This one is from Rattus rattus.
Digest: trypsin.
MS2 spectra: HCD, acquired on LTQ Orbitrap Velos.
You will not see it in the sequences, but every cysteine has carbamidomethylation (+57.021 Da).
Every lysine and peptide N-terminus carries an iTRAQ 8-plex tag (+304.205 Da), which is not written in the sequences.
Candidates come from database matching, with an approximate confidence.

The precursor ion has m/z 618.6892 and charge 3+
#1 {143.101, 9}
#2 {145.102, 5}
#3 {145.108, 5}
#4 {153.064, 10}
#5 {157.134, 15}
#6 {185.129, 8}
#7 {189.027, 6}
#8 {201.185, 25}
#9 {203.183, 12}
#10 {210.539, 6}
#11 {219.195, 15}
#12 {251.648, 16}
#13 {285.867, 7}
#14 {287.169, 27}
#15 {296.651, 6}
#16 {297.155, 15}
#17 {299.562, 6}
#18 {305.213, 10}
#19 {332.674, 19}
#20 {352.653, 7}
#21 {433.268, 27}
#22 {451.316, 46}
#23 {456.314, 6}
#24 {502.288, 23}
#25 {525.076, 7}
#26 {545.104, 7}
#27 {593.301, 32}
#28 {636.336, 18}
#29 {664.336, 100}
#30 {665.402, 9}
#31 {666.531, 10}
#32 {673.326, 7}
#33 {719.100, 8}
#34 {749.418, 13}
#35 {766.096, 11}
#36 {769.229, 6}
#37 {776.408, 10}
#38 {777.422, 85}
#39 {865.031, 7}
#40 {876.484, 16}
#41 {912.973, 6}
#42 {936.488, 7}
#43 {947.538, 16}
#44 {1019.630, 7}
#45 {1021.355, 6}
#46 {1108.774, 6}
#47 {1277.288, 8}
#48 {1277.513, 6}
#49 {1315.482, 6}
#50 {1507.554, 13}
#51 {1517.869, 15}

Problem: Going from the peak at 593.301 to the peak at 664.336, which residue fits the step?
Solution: Observed 71.035, residue mass 71.037, matched to alanine (A).

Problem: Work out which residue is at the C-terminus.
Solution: K, lysine.

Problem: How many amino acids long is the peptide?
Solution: It contains 11 residues.

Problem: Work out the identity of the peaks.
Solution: 157.134: int(AL-CO); 185.129: int(AL); 305.213: intact tag; 433.268: b1; 451.316: y1; 593.301: b2; 636.336: a3; 664.336: b3; 665.402: y3; 749.418: a4; 777.422: b4; 876.484: b5; 947.538: b6

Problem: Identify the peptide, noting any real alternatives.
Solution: QCALVALEDVK [high]